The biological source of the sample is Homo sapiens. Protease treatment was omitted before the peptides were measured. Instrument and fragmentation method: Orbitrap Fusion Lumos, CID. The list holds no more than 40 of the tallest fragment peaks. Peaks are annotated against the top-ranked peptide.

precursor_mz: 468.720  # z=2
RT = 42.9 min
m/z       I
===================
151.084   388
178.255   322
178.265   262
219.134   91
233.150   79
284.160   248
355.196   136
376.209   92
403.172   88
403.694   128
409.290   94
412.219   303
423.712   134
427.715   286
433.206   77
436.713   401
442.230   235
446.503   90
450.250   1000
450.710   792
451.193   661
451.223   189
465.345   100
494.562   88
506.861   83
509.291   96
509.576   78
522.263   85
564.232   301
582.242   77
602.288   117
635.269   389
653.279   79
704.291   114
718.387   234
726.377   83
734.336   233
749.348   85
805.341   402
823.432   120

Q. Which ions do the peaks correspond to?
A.
ion	m/z
y(2)	233.15
y(5)	582.24
y(6)	653.28
b(3)	284.16
b(4)	355.20
b(5)	442.23
b(7)	704.29
b(8)	805.34
y(5)-18	564.23
y(6)-18	635.27
y(7)-18	734.34

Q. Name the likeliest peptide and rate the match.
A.
- SPVASDM[+15.9949]TL (99%)

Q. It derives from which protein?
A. E3 ubiquitin-protein ligase UBR2 (UBR2, Q8IWV8), residues 1081 to 1089.